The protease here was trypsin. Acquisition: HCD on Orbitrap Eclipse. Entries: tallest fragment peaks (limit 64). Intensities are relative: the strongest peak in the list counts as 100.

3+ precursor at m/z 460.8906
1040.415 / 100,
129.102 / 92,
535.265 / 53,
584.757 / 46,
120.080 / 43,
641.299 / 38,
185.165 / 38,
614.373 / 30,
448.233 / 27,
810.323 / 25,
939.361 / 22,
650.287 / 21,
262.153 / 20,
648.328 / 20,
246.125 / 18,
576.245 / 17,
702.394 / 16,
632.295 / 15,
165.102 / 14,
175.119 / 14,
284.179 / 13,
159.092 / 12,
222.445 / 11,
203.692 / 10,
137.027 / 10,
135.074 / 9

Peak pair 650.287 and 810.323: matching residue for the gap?
Here the gap is 160.036, a match for cysteine (C) with carbamidomethylation with its residue mass of 160.031.

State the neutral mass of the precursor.
1379.650 Da, from (m/z − 1.00728) × 3.

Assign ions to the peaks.
immonium W 159.092; y1 175.119; a2 185.165; y2 262.153; y3 448.233; y4 535.265; y9-NH3²⁺ 576.245; y9²⁺ 584.757; y10-H2O²⁺ 632.295; y10²⁺ 641.299; y5 650.287; y6 810.323; y7 939.361; y8 1040.415

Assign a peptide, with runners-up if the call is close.
VLKTEC(cam)DSWSR
ID confidence: confident, 99%
Close rivals: none found

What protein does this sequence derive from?
MAX gene-associated protein (MGA, Q8IWI9), residues 2236 to 2246.

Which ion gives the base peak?
The ion y8 gives the peak at m/z 1040.415; it corresponds to the last 8 residues (TECDSWSR), charge 1+.

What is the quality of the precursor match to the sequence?
From the calculated m/z, 460.8907, an error of -0.3 ppm follows.

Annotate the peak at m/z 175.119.
m/z 175.119 is labelled y1, which refers to the last residue (R), charge 1+.